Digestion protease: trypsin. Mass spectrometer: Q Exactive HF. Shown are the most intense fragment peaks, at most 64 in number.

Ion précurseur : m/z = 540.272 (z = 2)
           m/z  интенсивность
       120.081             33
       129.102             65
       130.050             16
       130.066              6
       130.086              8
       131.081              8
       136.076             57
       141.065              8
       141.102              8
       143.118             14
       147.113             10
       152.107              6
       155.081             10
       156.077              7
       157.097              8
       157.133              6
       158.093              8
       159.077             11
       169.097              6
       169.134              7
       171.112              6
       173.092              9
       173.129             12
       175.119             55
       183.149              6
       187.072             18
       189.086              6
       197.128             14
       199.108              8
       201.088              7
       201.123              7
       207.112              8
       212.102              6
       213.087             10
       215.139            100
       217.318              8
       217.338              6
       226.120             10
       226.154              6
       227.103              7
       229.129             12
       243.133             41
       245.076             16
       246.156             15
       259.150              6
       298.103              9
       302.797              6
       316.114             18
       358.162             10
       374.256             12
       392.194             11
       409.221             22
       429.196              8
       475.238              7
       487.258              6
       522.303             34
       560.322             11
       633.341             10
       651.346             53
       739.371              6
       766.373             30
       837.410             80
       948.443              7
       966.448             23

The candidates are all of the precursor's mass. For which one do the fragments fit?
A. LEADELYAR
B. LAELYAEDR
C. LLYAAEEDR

Choice A (LEADELYAR).

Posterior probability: 99%
Explained peaks: 136.076 [immonium Y], 158.093 [y1-NH3], 159.077 [int AD-CO], 173.092 [int EA-CO], 175.119 [y1], 187.072 [int AD], 201.088 [int EA], 215.139 [a2], 229.129 [y2-NH3], 243.133 [b2], 245.076 [int DE], 246.156 [y2], 298.103 [int EAD-H2O], 316.114 [int EAD], 358.162 [int DEL], 392.194 [y3-NH3], 409.221 [y3], 429.196 [b4], 522.303 [y4], 633.341 [y5-H2O], 651.346 [y5], 766.373 [y6], 837.410 [y7], 948.443 [y8-H2O], 966.448 [y8]